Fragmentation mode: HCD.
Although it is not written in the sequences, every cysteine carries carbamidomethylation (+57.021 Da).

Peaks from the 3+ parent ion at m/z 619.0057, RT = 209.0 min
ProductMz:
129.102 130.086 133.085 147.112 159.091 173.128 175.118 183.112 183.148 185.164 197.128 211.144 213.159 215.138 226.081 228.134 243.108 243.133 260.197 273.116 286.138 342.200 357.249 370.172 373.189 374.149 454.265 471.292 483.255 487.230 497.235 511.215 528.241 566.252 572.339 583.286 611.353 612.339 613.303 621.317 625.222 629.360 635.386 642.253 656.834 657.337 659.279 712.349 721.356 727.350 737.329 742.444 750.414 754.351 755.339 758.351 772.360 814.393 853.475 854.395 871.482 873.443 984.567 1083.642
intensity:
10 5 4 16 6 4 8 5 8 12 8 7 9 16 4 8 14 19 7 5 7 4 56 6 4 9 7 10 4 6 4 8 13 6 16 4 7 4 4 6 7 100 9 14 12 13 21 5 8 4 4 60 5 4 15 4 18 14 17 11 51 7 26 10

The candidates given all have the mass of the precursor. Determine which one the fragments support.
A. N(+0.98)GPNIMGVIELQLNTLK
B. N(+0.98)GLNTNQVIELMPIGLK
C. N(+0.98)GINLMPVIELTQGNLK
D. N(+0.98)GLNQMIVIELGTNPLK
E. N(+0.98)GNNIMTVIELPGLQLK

Candidate D. b and y ions matched to peaks: 3 for A, 3 for B, 3 for C, 14 for D and 2 for E.

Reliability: strong
Explained peaks:
mz,ion
147.11,y1+
260.20,y2+
357.25,y3+
471.29,y4+
572.34,y5+
629.36,y6+
742.44,y7+
871.48,y8+
984.57,y9+
1083.64,y10+
286.14,b3+
528.24,b5+
659.28,b6+
772.36,b7+
129.10,y1-H2O+
130.09,y1-NH3+
454.27,y4-NH3+
611.35,y6-H2O+
612.34,y6-NH3+
853.48,y8-H2O+
511.22,b5-NH3+
642.25,b6-NH3+
754.35,b7-H2O+
755.34,b7-NH3+
854.40,b8-NH3+
183.15,internal PL-CO
185.16,internal IV-CO
211.14,internal PL
213.16,internal IV
215.14,internal IE-CO
228.13,internal LN
243.11,internal NQ
243.13,internal IE
273.12,internal GTN
342.20,internal VIE
370.17,internal GTNP
373.19,internal QMI
374.15,internal NQM
487.23,internal LNQM